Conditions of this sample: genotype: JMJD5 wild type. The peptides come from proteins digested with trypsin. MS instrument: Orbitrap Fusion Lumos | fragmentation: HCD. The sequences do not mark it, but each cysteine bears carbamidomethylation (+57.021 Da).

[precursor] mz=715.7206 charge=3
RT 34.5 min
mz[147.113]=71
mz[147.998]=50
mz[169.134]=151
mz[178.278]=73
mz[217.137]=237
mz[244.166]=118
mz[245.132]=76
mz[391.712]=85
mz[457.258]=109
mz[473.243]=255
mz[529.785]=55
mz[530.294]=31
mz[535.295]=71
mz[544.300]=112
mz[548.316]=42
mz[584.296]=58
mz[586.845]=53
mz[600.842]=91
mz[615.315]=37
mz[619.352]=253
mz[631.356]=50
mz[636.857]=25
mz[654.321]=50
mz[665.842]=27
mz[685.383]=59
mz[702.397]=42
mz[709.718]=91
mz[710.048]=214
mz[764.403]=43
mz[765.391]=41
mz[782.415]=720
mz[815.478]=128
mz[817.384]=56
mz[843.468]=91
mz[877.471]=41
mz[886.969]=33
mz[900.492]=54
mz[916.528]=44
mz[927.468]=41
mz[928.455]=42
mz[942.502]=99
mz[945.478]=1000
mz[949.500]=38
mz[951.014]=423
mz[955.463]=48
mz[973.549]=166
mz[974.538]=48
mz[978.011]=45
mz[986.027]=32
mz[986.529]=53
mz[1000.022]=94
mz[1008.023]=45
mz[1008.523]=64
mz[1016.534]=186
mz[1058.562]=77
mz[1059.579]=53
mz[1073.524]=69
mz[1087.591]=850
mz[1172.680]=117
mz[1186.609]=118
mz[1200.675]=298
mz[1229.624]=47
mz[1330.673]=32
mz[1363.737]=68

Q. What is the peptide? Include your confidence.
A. LMTVRTITGNIYYARSGTK - almost certain

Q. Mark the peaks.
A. 147.113 (y1), 548.316 (y5), 619.352 (y6), 782.415 (y7), 391.712 (y7^2), 945.478 (y8), 473.243 (y8^2), 1058.562 (y9), 529.785 (y9^2), 1229.624 (y11), 615.315 (y11^2), 1330.673 (y12), 665.842 (y12^2), 900.492 (y16^2), 951.014 (y17^2), 1016.534 (y18^2), 245.132 (b2), 702.397 (b6), 815.478 (b7), 916.528 (b8), 973.549 (b9), 1087.591 (b10), 544.300 (b10^2), 1200.675 (b11), 600.842 (b11^2), 1363.737 (b12), 877.471 (b15^2), 949.500 (b17^2), 1000.022 (b18^2), 764.403 (y7-H2O), 765.391 (y7-NH3), 927.468 (y8-H2O), 928.455 (y8-NH3), 942.502 (y17-NH3^2), 1008.023 (y18-NH3^2), 535.295 (b10-H2O^2), 217.137 (a2), 1172.680 (a11), 709.718 (precursor-H2O^3), 710.048 (precursor-NH3^3), 1008.523 (y18-NH3^2 isotope)

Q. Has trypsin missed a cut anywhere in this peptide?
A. Missed sites: 2, after R5 and R15.

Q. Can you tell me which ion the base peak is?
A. m/z: 945.478 | Ion: y8 | Description: the last 8 residues (YYARSGTK), charge 1+

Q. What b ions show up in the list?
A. b2, b6, b7, b8, b9, b10, b11, b12, b15, b17 and b18.